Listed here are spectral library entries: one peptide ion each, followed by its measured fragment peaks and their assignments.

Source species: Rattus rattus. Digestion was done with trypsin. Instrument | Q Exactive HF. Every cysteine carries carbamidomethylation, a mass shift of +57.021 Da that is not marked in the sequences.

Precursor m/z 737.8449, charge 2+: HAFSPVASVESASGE
110.072 100 = imm H
110.487 22
120.081 69 = imm F
120.478 22
120.530 22
129.102 39
129.533 24
141.066 35
145.061 37 = SG internal
148.060 77 = y1+
155.081 44
171.076 42
175.119 28
187.071 34 = y2-H2O+
187.108 27 = SV internal
205.082 85 = y2+
209.103 88 = b2+
270.634 28
291.747 24
292.113 40 = y3+
294.731 26
337.185 34
338.160 31 = b3-H2O+
390.194 92 = b8-H2O++
399.201 30 = b8++
421.355 31
443.205 44 = b4+
639.320 38 = b6+
692.349 26 = b7-H2O+
699.454 27
710.360 49 = b7+
761.376 29
779.372 84
797.391 56 = b8+
851.839 29
1320.925 32
Posterior probability: 0.99

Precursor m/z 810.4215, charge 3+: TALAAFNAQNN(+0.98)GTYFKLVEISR
173.092 100 = b2+
175.119 17 = y1+
181.061 4
181.097 4
183.148 5
185.128 38 = AL internal
186.088 14 = NA internal
191.118 13 = AF-CO internal
199.107 7
200.103 11 = AQ internal
203.115 4
211.143 7
213.159 5 = LV internal
219.112 13 = AF internal
226.081 6
226.118 23
228.097 4
234.123 4 = FN-CO internal
237.123 4
241.154 15
243.109 5 = QN internal
244.129 9 = y4-NH3++
245.092 5
245.126 12 = y2-NH3+
256.165 23 = ALA internal
262.119 30 = FN internal
262.151 25 = y2+
268.166 8 = b3-H2O+
276.170 9 = FK internal
283.144 4
284.161 5
286.176 61 = b3+
288.132 5
290.147 7 = AAF internal
297.120 8
297.156 18
302.149 4
311.134 4
312.194 4
314.116 3
314.145 15 = NAQ internal
315.167 7
329.218 8 = a4+
333.155 32 = AFN internal
339.203 10 = b4-H2O+
341.109 5
350.183 4
357.213 16 = b4+
358.137 4 = QNN(+0.98) internal
359.171 6
361.149 4
375.234 30 = y3+
382.246 4
383.230 6
391.158 4
400.257 5 = a5+
404.194 12 = AAFN internal
410.241 10 = b5-H2O+
411.164 4
422.770 4 = y7++
428.251 7 = b5+
475.232 8
481.169 8
486.268 5 = y4-H2O+
504.277 48 = y4+
577.835 5 = y9++
603.348 37 = y5+
656.865 14 = y11++
714.382 8 = y12++
716.431 58 = y6+
771.398 13 = y13++
771.909 7
818.416 5
826.430 10 = y14-H2O++
826.919 22 = y14-NH3++
835.936 3
844.525 37 = y7+
870.949 7 = y15++
924.474 4
928.480 5
991.596 29 = y8+
1002.504 5 = b10+
1154.655 15 = y9+
1255.705 13 = y10+
1294.714 5 = y11-H2O+
1312.726 60 = y11+
1381.760 5
1409.743 6 = y12-H2O+
1427.757 42 = y12+
1523.769 5 = y13-H2O+
1524.769 14 = y13-NH3+
1541.796 39 = y13+
1635.765 5
1651.889 4
1652.813 10 = y14-NH3+
1653.837 5
1669.856 9 = y14+
1722.912 4
1740.899 5 = y15+
1741.926 5
Posterior probability: 0.99

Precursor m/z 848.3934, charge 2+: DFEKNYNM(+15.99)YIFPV
120.081 23 = imm F
125.177 1
129.102 9
136.076 19 = imm Y
159.113 2
169.097 2
169.133 5
173.127 2
197.127 1 = y2-H2O+
215.139 100 = y2+
216.160 1
217.133 6 = FP-CO internal
235.107 12 = a2+
240.134 3
245.129 8 = FP internal
249.160 2
262.086 3 = NM(+15.99) internal
263.102 5 = b2+
362.208 9 = y3+
392.148 2 = b3+
409.171 2
410.686 1
417.216 2
425.148 3 = YNM(+15.99) internal
456.199 3 = b7++
485.248 5
519.263 2
520.243 2 = b4+
529.720 4 = b8++
539.188 1
634.287 2 = b5+
684.366 2
797.349 2 = b6+
851.441 5
869.448 3
911.385 3 = b7+
954.539 3
982.531 2
1058.423 2 = b8+
1101.612 3
1129.587 2
Posterior probability: 0.99

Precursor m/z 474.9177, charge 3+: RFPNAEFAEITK
98.861 5
102.056 27 = imm E
103.339 5
110.072 17
112.087 7 = imm R-NH3
119.050 8
120.081 100 = imm F
123.045 5
123.117 7
126.055 6
129.102 33 = y1-H2O+
130.086 8 = y1-NH3+
136.076 42
145.604 5
147.113 11 = y1+
157.109 9
159.441 6
175.120 10
191.118 19 = FA-CO internal
201.088 19 = AE internal
201.121 7 = b3++
212.104 8 = PN internal
215.139 15 = IT internal
219.113 23 = FA internal
230.150 7 = y2-H2O+
248.160 24 = y2+
249.159 9
260.113 26
276.182 9 = a2+
301.995 6
304.177 33 = b2+
330.194 8
348.155 19 = AEF internal
361.244 11 = y3+
487.280 11 = a4+
490.286 7 = y4+
515.277 30 = b4+
558.315 24 = a5+
561.320 11 = y5+
586.310 20 = b5+
664.986 6
670.321 8
673.399 10
687.345 9
708.396 10 = y6+
715.346 10 = b6+
1129.728 8
Posterior probability: 0.99

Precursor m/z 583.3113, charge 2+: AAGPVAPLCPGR
84.045 2
84.081 3
86.061 3
86.097 6 = imm L/I
97.239 2
112.087 3 = imm R-NH3
115.087 15 = a2+
116.777 2
120.081 2
127.087 16 = GP-CO internal
129.102 4
129.113 2 = imm R
136.076 3
143.082 11 = b2+
155.081 29 = GP internal
169.133 34 = PV-CO internal
171.077 2
172.108 4 = a3+
175.119 5 = y1+
183.150 5 = PL-CO internal
197.128 19 = PV internal
200.104 3 = b3+
211.144 4 = PL internal
226.119 8 = AGP internal
226.155 12
236.104 3
236.139 3
239.488 2
254.150 18 = GPV internal
268.164 10 = PVA internal
269.161 6 = a4+
271.141 2
280.165 4
297.158 3 = b4+
297.190 13
299.210 2
307.177 4
312.166 8 = y3-NH3+
325.186 9 = AGPV internal
329.193 15 = y3+
335.171 6
350.184 9 = y6++
351.202 6
356.556 2
368.229 6 = a5+
371.173 13 = PLC internal
385.702 3 = y7++
394.242 3
396.222 5 = b5+
422.242 4
427.174 2
439.267 3
442.212 2 = APLC internal
472.195 4 = y4-NH3+
483.763 2 = y9++
489.225 8 = y4+
602.304 8 = y5+
682.337 3 = y6-NH3+
699.360 100 = y6+
753.370 3 = y7-NH3+
770.395 45 = y7+
869.465 12 = y8+
948.662 2
966.512 4 = y9+
1023.526 4 = y10+
Posterior probability: 0.99